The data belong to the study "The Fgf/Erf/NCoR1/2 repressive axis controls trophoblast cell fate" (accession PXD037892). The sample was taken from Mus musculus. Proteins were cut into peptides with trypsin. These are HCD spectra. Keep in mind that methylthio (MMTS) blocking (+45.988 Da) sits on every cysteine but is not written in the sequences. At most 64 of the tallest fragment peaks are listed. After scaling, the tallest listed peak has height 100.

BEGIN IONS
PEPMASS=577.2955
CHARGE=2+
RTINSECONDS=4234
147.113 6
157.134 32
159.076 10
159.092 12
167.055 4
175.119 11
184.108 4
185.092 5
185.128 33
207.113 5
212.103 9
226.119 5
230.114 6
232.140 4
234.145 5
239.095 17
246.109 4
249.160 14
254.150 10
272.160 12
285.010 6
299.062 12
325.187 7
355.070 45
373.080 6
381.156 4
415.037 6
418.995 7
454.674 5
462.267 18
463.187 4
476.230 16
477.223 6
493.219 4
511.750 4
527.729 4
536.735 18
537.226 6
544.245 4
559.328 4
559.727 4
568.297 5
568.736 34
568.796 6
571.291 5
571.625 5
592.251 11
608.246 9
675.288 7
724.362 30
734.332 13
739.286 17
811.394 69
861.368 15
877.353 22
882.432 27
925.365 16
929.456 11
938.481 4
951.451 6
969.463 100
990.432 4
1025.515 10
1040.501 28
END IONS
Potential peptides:
1. LASASFDSTVR (prob. 99%)
Mods: none; Chemical formula: C49H80N14O18; Mass error: -0.9 ppm; Backbone bonds with an ion: 7 of 10; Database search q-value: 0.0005
Assigned peaks: {"969.463": "y9", "811.394": "y7", "185.128": "b2", "157.134": "a2", "724.362": "y6", "1040.501": "y10", "882.432": "y8", "462.267": "y4", "476.230": "y9-H2O++", "272.160": "b3", "175.119": "y1", "159.076": "internal-AS", "254.150": "b3-H2O", "212.103": "internal-ASA-H2O", "325.187": "b4-H2O", "230.114": "internal-ASA", "951.451": "y9-H2O", "568.796": "precursor-H2O++ iso1", "568.297": "precursor-H2O++", "246.109": "internal-SAS", "511.750": "y10-H2O++"}